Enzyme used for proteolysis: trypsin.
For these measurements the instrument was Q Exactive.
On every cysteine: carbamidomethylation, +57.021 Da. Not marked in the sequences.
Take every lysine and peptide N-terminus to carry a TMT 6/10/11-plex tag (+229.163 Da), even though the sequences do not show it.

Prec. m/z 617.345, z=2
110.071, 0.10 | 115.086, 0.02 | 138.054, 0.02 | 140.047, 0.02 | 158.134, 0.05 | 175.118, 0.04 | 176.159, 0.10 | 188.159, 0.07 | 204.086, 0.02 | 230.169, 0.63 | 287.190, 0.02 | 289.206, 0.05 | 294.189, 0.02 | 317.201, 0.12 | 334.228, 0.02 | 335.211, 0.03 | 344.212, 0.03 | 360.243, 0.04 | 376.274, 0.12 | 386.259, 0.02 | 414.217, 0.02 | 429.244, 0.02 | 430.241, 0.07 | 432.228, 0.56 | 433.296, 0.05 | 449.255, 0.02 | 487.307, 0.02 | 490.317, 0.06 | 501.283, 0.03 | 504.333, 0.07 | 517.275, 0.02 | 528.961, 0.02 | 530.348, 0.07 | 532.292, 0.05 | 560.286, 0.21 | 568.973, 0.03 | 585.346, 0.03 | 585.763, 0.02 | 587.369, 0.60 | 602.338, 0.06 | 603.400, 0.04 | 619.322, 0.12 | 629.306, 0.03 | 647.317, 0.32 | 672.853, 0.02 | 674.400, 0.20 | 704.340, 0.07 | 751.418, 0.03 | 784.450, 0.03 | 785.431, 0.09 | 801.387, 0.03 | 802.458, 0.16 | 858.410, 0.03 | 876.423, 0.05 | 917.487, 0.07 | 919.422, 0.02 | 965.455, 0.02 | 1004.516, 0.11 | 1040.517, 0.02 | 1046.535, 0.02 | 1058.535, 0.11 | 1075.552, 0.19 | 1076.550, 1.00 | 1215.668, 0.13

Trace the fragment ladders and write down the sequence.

A neutral mass of 1232.675 Da follows from the precursor at m/z 617.345 with charge 2+.

Reading from the C-terminal end, the y series starts at water plus a proton (19.018):
y1 376.274: +357.256 = K(+229.16)
y2 433.296: +57.022 = G
y3 490.317: +57.021 = G
y4 587.369: +97.052 = P
y5 674.400: +87.031 = S
y6 802.458: +128.058 = Q
y7 917.487: +115.029 = D
Subtract the last y ion from the whole peptide (MH+): 316.20 = S with the terminal +229.16

b series read N-terminus first; origin at a proton (1.007):
b1 317.201: +316.194 = S with the terminal +229.16
b2 432.228: +115.027 = D
b3 560.286: +128.058 = Q
b4 647.317: +87.031 = S
b6 801.387: +154.070 = a gap that may be G + P (this step gives no order)
b7 858.410: +57.023 = G
End of the b ladder to MH+ - H2O: 357.26 = K(+229.16)

Record: peptide SDQSPGGK, matched; mass 1232.677 Da, calculated.

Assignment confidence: 0.99
Peak identities: intact tag = 230.169, a1 = 289.206, y4++ = 294.189, b1 = 317.201, y1 = 376.274, b2-H2O = 414.217, b2 = 432.228, y2 = 433.296, y3 = 490.317, a3 = 532.292, b3 = 560.286, y4 = 587.369, a4 = 619.322, b4-H2O = 629.306, b4 = 647.317, y5 = 674.400, y6-H2O = 784.450, y6-NH3 = 785.431, b6 = 801.387, y6 = 802.458, b7 = 858.410, y7 = 917.487